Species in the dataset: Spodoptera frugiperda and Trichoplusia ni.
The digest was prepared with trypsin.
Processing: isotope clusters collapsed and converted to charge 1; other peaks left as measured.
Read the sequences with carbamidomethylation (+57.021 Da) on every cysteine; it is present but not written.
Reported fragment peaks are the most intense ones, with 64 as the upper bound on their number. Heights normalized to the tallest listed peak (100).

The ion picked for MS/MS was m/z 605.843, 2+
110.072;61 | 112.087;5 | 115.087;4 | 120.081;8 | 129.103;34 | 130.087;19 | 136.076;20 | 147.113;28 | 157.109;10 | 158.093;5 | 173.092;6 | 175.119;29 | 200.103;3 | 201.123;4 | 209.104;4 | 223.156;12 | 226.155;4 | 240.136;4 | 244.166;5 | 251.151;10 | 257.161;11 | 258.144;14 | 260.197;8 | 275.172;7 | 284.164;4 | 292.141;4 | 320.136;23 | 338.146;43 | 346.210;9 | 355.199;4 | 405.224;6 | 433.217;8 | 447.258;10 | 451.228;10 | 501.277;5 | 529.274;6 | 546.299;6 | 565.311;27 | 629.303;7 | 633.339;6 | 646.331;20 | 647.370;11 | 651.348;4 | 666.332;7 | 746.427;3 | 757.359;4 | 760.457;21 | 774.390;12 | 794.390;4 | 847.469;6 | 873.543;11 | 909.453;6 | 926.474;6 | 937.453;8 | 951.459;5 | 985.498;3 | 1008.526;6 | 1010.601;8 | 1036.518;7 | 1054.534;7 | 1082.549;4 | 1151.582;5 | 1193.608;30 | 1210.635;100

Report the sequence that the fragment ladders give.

Taking the precursor at m/z 605.843 with its charge of 2+, we get a neutral mass of 1209.671 Da.

The y ladder begins at 19.018 (water plus a proton) and is read from the C-terminus:
y1 147.113: +128.095 = K
y2 275.172: +128.059 = Q
y3 346.210: +71.038 = A
y4 447.258: +101.048 = T
y6 647.370: +200.112 = a gap that fits L/I + S, or T + V (order open)
y7 760.457: +113.087 = L/I
y8 873.543: +113.086 = L/I
y9 1010.601: +137.058 = H
Delta (MH+ - last y): 200.08 = a gap that fits A + E (order open)

Starting from a proton (1.007), the b series reads from the N-terminus:
b(n) 338.146: +337.139 = an unassigned stretch
b(n) 451.228: +113.082 = L/I
b(n) 651.348: +200.120 = a gap that fits L/I + S, or T + V (order open)

Joining the ladders at b 651.348 and y 647.370: 87.03 = S
Joining the ladders at b 651.348 and y 447.258: 113.08 = L/I

Partial sequence: <200.08>HLLSLTAQK. L stands for leucine or isoleucine, which have the same mass.

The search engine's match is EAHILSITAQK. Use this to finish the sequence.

200.08: EA, 200.080 by calculation
The peptide's calculated mass is 1209.672 Da.

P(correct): 99%
Ions assigned:
m/z 110.072: immonium H
m/z 129.103: y1-H2O+
m/z 130.087: y1-NH3+
m/z 147.113: y1+
m/z 173.092: a2+
m/z 257.161: y2-H2O+
m/z 258.144: y2-NH3+
m/z 275.172: y2+
m/z 320.136: b3-H2O+
m/z 338.146: b3+
m/z 346.210: y3+
m/z 433.217: b4-H2O+
m/z 447.258: y4+
m/z 451.228: b4+
m/z 546.299: b5-H2O+
m/z 633.339: b6-H2O+
m/z 647.370: y6+
m/z 651.348: b6+
m/z 746.427: b7-H2O+
m/z 760.457: y7+
m/z 847.469: b8-H2O+
m/z 873.543: y8+
m/z 1010.601: y9+